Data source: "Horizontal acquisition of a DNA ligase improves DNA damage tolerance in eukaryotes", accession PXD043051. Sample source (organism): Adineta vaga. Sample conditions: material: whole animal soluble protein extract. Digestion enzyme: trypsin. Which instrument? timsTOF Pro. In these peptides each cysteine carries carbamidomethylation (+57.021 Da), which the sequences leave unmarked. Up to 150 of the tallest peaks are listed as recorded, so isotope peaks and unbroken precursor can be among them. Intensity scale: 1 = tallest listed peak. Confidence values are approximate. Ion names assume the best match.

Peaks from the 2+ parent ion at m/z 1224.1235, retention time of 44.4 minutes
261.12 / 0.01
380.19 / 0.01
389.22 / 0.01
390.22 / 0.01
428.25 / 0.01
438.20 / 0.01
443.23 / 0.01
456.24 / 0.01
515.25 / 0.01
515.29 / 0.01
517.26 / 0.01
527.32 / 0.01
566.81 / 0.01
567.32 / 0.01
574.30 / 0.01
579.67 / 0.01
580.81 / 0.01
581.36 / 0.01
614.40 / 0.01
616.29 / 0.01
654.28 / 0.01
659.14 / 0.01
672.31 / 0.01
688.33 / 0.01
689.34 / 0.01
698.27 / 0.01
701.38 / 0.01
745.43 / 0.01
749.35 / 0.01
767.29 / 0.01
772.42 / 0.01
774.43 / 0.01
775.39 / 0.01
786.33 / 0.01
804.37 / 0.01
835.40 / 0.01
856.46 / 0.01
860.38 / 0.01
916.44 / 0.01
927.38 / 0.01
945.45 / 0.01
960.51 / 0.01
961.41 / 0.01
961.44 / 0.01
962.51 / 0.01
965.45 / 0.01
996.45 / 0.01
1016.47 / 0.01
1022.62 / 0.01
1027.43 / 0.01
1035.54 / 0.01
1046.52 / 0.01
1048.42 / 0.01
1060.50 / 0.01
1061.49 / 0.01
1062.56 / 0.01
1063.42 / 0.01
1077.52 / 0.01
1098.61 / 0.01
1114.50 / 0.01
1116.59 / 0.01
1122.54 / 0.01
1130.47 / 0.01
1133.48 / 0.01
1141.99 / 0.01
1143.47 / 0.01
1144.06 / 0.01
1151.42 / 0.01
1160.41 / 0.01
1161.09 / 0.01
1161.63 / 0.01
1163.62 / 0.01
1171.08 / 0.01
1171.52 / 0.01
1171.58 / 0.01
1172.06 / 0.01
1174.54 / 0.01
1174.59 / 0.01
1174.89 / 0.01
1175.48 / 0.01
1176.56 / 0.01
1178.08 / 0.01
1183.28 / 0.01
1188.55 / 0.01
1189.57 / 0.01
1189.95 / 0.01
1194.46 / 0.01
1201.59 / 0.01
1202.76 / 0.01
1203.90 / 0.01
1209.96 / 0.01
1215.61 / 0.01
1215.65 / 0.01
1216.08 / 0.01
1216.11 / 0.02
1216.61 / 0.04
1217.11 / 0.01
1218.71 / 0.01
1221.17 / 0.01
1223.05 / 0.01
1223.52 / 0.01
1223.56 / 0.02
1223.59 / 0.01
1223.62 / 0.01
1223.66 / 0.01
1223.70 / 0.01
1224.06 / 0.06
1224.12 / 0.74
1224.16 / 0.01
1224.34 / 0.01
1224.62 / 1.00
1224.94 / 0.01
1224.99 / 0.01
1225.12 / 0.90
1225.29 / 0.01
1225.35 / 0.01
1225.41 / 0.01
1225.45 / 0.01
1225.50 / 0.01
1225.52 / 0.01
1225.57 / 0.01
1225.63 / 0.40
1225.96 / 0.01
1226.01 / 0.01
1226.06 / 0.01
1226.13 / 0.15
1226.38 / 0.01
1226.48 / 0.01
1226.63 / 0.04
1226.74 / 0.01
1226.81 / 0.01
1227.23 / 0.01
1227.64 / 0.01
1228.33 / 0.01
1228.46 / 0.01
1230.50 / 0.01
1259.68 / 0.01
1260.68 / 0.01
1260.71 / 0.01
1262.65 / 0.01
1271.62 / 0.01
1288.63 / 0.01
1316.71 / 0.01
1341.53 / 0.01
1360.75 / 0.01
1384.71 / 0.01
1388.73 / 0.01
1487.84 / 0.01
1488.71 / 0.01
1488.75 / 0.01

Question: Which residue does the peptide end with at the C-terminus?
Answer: Residue: lysine (K).

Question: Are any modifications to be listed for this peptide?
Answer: No modifications to list.

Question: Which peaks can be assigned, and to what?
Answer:
y(3)	389.22
y(3) isotope	390.22
b(4)	428.25
b(5)	527.32
y(5)	574.30
b(12) 2+	580.81
y(6)	688.33
y(6) isotope	689.34
b(7)	701.38
b(8)	772.42
y(7)-NH3	786.33
y(8)	860.38
b(10)	960.51
y(9)	961.44
y(10)	1060.50
y(11)-NH3	1114.50
y(12)-NH3	1171.52
y(24) 2+	1174.59
y(12)	1188.55
precursor-NH3 2+	1215.61
precursor-NH3 2+ isotope	1216.11
precursor-NH3 2+ 2nd isotope	1216.61
precursor-NH3 2+ 3rd isotope	1217.11
precursor 2+	1224.12
precursor 2+ isotope	1224.62
precursor 2+ 2nd isotope	1225.12
b(13)	1259.68
b(13) isotope	1260.68
b(14)	1316.71

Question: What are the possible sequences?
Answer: VKEAVSSATSTVVGAVTGDNNANQK
Probability: 99%

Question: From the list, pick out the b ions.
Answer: b4, b5, b7, b8, b10, b12, b13 and b14.

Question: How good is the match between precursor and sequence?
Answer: The deviation from the calculated m/z of 1224.1223 is +1.0 ppm.

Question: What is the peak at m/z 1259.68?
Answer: m/z 1259.68 is due to b(13), that is, the first 13 residues (VKEAVSSATSTVV), charge 1+.

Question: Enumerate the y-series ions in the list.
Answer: y3, y5, y6, y8, y9, y10, y12 and y24.